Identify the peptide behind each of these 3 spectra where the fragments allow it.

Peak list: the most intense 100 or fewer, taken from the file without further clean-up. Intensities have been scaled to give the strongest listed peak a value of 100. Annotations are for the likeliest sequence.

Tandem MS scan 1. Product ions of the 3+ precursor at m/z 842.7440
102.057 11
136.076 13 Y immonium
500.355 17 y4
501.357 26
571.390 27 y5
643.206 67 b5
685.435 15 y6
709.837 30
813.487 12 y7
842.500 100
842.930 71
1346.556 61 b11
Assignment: [-17.0265]-QNC[+71.0371]DQFEKLGEYGFQNALIVR (confidence 0.90)

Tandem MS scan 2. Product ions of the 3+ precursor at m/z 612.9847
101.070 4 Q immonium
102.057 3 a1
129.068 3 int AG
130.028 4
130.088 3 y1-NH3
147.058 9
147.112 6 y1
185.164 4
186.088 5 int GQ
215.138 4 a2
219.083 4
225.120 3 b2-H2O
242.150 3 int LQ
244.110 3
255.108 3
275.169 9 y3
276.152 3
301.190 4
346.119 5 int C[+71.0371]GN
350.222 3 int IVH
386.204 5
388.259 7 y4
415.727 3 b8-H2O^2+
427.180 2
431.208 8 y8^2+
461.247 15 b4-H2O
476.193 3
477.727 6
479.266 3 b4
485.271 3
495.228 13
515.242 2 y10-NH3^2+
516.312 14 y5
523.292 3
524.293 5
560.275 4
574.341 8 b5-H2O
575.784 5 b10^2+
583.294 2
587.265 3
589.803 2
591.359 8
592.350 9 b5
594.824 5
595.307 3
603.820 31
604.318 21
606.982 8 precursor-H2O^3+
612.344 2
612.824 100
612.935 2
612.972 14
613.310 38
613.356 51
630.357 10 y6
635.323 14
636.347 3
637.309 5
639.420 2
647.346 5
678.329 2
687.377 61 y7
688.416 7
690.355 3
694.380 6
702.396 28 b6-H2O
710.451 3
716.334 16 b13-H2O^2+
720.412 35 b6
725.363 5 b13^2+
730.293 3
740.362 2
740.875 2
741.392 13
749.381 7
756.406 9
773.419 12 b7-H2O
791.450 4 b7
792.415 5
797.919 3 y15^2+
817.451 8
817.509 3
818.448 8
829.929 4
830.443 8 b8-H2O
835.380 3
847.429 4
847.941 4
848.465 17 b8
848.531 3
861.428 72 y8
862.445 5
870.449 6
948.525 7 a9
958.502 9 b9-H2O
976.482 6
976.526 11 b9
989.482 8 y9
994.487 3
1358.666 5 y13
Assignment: EIVHLQAGQC[+71.0371]GNQIGAK (confidence 0.80); or EIVHIQAGQC[+71.0371]GNQIGAK (confidence 0.10)

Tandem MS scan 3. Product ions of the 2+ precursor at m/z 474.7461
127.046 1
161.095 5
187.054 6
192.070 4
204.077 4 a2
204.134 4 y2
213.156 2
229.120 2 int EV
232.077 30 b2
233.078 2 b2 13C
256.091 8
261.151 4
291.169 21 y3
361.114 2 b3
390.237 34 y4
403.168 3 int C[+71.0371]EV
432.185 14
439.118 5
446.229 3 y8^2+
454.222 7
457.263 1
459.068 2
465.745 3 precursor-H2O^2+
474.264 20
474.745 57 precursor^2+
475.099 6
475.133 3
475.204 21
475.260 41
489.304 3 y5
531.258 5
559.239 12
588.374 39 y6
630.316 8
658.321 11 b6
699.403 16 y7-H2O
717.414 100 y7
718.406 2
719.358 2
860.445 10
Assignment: GC[+71.0371]EVVVSGK (confidence 0.90)

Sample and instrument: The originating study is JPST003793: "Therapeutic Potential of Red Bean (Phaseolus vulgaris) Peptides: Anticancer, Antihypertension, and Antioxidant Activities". Derived from Homo sapiens. The study isolated anticancer peptides from a pepsin hydrolysate of germinated red bean protein and identified RB-8 (LIIPATSTKFL) as active against colorectal and cervical cancer cells. Shotgun proteomics compared CaCO2 and SiHa cells treated with RB-8 at its IC50 for 24 h against untreated cells, in triplicate. Peptides were produced with trypsin as the protease.